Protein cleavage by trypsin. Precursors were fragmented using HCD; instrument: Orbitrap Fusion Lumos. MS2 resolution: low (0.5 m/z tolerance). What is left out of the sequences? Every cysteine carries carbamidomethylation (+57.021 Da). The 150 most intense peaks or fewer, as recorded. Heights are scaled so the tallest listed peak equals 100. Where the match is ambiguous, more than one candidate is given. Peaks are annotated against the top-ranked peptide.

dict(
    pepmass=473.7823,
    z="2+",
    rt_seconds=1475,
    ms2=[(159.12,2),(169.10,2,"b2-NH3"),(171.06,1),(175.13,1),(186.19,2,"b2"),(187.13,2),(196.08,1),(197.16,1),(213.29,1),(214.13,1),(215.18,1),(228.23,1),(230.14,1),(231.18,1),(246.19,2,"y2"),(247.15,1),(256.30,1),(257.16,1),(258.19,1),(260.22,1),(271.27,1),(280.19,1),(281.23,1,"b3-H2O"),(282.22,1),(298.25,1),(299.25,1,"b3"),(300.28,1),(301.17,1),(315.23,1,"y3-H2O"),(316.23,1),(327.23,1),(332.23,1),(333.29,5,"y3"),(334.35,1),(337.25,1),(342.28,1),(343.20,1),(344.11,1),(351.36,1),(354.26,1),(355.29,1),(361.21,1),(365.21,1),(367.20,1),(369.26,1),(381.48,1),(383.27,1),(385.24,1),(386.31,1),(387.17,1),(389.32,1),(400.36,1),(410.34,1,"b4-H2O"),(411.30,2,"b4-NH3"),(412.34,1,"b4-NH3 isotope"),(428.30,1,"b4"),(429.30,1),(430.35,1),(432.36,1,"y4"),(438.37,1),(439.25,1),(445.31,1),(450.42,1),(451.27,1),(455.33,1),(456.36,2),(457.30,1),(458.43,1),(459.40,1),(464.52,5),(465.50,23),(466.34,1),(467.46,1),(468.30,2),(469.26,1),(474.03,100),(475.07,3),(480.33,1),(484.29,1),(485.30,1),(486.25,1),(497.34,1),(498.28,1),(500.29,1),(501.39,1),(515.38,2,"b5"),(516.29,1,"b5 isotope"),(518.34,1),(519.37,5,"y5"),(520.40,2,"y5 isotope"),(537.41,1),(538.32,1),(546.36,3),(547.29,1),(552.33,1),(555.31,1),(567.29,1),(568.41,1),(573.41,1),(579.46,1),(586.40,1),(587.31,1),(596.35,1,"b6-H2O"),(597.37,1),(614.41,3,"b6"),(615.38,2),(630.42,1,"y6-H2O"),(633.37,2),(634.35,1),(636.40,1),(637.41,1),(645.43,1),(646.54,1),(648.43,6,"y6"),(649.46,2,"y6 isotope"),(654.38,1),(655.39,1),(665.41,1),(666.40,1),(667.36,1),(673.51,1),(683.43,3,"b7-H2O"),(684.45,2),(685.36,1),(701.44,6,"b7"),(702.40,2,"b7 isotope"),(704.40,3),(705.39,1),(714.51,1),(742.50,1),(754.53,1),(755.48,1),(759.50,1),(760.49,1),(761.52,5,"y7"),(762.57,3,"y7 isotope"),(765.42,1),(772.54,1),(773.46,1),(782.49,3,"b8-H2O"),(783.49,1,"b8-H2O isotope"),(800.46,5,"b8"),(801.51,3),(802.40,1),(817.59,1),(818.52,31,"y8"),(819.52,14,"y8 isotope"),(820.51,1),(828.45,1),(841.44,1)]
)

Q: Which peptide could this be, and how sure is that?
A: KGLESVSVK
Estimated confidence: confident, 99%

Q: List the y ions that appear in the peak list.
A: y2, y3, y4, y5, y6, y7 and y8.

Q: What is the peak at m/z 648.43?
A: m/z 648.43 is assigned as y6, that is, the last 6 residues (ESVSVK), charge 1+.